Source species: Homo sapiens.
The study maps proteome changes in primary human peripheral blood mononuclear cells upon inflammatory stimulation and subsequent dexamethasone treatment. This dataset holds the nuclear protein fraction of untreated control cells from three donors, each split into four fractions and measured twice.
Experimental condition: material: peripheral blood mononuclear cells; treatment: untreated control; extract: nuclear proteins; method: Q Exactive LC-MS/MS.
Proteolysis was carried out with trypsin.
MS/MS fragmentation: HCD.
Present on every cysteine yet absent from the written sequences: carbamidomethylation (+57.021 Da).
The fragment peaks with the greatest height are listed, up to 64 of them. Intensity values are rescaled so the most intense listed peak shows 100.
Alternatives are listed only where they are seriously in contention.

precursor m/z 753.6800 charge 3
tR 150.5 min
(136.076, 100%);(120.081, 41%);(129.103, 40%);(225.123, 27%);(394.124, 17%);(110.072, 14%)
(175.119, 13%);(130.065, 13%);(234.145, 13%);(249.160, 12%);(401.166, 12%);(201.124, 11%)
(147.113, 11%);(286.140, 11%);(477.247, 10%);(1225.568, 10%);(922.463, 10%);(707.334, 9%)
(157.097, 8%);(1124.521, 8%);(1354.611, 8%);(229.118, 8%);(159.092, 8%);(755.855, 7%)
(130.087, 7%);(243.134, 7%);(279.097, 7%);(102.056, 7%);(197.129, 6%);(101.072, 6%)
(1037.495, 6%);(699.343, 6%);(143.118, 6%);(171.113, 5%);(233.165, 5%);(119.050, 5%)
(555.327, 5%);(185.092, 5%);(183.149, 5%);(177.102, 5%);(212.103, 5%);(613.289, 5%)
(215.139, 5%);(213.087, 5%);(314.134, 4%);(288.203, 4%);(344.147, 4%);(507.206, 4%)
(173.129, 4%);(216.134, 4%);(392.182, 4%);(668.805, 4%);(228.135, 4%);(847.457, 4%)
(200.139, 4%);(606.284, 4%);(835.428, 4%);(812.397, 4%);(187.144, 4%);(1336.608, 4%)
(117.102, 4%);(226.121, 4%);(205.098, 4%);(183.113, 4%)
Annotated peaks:
| m/z | ion |
|---|---|
| 102.056 | a1 |
| 129.103 | y1-H2O |
| 130.087 | y1-NH3 |
| 136.076 | immonium Y |
| 143.118 | internal LG-CO |
| 147.113 | y1 |
| 157.097 | internal GV |
| 159.092 | immonium W |
| 171.113 | internal LG |
| 201.124 | internal DL-CO |
| 215.139 | a2 |
| 216.134 | y2-H2O |
| 225.123 | b2-H2O |
| 229.118 | internal DL |
| 234.145 | y2 |
| 243.134 | b2 |
| 279.097 | internal YD |
| 286.140 | internal DLG |
| 344.147 | internal DDL |
| 392.182 | internal LYD |
| 394.124 | internal YDD |
| 401.166 | internal DDLG |
| 477.247 | y4 |
| 507.206 | internal LYDD |
| 606.284 | y5 |
| 613.289 | y11^2 |
| 668.805 | y12-H2O^2 |
| 707.334 | y6 |
| 755.855 | y14^2 |
| 812.397 | y15^2 |
| 835.428 | y7 |
| 922.463 | y8 |
| 1037.495 | y9 |
| 1124.521 | y10 |
| 1225.568 | y11 |
| 1336.608 | y12-H2O |
| 1354.611 | y12 |
Sequence: [Acetyl]-SLYDDLGVETSDSKTEGWSK (prob. 0.99)
Formula: C97H147N23O39
Monoisotopic mass: 2258.0227 Da
Mass error: -2.0 ppm
Cleavages seen: 14 of 19
From protein: Splicing factor 45 (RBM17, Q96I25)
Location: 2-21
Taxon: Homo sapiens